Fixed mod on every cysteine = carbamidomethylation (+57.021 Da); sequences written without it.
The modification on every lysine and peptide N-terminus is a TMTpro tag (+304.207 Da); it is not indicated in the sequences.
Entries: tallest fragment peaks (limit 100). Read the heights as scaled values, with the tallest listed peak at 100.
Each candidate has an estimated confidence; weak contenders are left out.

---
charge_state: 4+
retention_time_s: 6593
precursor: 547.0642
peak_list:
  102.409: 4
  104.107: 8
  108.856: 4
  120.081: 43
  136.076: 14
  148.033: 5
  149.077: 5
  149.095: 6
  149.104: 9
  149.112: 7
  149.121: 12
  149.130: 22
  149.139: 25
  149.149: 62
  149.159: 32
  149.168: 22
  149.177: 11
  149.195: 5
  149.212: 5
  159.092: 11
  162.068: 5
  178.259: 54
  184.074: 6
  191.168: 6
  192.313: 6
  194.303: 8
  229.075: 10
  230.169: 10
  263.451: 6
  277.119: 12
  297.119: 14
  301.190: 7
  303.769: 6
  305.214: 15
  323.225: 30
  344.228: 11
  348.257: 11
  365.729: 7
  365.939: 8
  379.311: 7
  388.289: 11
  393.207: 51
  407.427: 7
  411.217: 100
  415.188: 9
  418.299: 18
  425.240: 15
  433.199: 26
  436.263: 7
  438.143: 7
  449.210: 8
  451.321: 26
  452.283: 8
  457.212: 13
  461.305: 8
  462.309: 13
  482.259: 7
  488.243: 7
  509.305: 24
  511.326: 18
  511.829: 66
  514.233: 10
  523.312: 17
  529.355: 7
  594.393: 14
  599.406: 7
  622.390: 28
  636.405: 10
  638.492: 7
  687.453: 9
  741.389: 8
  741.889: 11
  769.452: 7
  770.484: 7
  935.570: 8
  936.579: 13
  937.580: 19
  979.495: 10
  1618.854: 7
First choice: FGLFEELWTAHVK (prob. 0.99)
Elemental formula: C93[13C]14H159N19[15N]4O25; Calculated monoisotopic mass: 2184.2229 Da; Precursor mass error: +2.2 ppm; Bonds covered: 7 of 12; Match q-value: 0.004; Protein match: Threonine--tRNA ligase, mitochondrial (Tars2, Q3UQ84); Protein positions: 41-53; Organism: Mus musculus; Residues the ladder does not order: E5-L7, W8-A10, H11-V12
Identified fragments: 120.081 is immonium F | 622.390 is b3 | 451.321 is y1 | 509.305 is b2 | 523.312 is y6²⁺ | 305.214 is whole tag | 594.393 is a3 | 159.092 is immonium W | 344.228 is y3²⁺ | 687.453 is y3 | 452.283 is b1 | 769.452 is b4

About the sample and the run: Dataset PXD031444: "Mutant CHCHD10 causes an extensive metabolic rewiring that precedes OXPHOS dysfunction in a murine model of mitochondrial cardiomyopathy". Sample source (organism): Mus musculus. The proteins underwent trypsin digestion. Measured on Orbitrap Fusion Lumos (HCD).